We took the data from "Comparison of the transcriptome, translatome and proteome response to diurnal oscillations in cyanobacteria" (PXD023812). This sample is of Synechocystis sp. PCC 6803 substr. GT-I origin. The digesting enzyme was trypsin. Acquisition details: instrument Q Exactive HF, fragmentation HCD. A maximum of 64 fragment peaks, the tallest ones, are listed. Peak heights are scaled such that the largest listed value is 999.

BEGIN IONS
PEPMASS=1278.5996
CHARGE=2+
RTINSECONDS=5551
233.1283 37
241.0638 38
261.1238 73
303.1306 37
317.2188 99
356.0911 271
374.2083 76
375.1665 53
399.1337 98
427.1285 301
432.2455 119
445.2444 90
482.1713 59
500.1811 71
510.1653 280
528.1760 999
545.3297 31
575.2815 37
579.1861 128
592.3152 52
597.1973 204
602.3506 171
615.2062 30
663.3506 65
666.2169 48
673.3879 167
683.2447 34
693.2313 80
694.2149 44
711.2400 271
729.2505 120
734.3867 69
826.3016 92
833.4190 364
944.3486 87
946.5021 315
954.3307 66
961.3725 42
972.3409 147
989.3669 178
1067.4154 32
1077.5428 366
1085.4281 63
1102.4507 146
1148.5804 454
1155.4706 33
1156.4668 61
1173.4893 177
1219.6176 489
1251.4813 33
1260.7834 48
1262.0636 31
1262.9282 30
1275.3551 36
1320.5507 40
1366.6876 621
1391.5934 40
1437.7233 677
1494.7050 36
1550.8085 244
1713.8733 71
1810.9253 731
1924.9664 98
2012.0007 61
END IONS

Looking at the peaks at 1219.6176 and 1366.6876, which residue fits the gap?
The separation is 147.0700, consistent with phenylalanine (F) at residue mass 147.0684.

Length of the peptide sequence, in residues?
24 residues in total.

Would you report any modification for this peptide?
Yes, it bears carbamidomethylation on C1 and carbamidomethylation on C17.

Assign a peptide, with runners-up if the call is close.
#1 C[Carbamidomethyl]PDATSNPYLAFAAMLC[Carbamidomethyl]AGIDGIK - 99%

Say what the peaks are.
233.1283 (int. PY-CO); 261.1238 (int. PY); 303.1306 (int. TSN); 317.2188 (y(3)); 374.2083 (int. PYL); 375.1665 (int. NPY); 432.2455 (y(4)); 445.2444 (int. PYLA); 545.3297 (y(5)); 592.3152 (int. PYLAF); 602.3506 (y(6)); 663.3506 (int. PYLAFA); 673.3879 (y(7)); 729.2505 (b(7)-NH3); 826.3016 (b(8)-NH3); 833.4190 (y(8)); 946.5021 (y(9)); 989.3669 (b(9)-NH3); 1077.5428 (y(10)); 1102.4507 (b(10)-NH3); 1148.5804 (y(11)); 1173.4893 (b(11)-NH3); 1219.6176 (y(12)); 1320.5507 (b(12)-NH3); 1366.6876 (y(13)); 1391.5934 (b(13)-NH3); 1437.7233 (y(14)); 1550.8085 (y(15)); 1713.8733 (y(16)); 1810.9253 (y(17)); 1924.9664 (y(18)); 2012.0007 (y(19))

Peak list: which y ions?
y3, y4, y5, y6, y7, y8, y9, y10, y11, y12, y13, y14, y15, y16, y17, y18 and y19.

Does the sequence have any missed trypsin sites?
No.

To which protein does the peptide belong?
Glutamine synthetase (glnA, P77961), residues 364 to 387.